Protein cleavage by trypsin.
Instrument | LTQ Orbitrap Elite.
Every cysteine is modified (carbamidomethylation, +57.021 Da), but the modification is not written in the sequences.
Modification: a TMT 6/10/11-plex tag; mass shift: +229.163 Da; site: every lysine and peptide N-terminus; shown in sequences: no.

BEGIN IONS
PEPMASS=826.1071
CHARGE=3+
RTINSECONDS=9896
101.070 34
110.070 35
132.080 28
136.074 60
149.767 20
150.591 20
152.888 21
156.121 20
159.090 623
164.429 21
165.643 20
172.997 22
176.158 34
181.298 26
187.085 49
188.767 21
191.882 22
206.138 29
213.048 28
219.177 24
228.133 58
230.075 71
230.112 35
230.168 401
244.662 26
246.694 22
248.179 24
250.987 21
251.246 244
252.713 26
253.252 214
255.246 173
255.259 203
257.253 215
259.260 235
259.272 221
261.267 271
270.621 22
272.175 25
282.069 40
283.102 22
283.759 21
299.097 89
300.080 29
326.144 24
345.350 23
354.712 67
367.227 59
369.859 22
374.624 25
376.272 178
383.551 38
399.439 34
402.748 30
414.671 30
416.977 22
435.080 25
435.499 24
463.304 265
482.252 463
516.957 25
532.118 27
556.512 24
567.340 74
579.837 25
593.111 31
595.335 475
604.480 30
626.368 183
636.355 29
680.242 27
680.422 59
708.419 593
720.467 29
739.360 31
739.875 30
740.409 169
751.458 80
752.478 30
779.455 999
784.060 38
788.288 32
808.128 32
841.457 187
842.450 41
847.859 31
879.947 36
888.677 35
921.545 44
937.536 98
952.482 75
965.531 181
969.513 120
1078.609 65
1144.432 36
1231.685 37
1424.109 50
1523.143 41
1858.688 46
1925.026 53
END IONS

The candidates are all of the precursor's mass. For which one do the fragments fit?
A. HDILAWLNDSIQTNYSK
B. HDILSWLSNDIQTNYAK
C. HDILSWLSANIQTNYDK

Result: A, HDILAWLNDSIQTNYSK.

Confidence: firm
Fragment annotation: 101.070: imm(Q), 110.070: imm(H), 136.074: imm(Y), 159.090: imm(W), 228.133: int(LN), 230.075: int(ND), 230.112: int(QT), 230.168: intact tag, 354.712: b4(2+), 367.227: b1, 376.272: y1, 463.304: y2, 482.252: b2, 567.340: a3, 595.335: b3, 626.368: y3, 680.422: a4, 708.419: b4, 740.409: y4, 751.458: a5, 779.455: b5, 841.457: y5, 937.536: a6, 952.482: y6-NH3, 965.531: b6, 969.513: y6, 1078.609: b7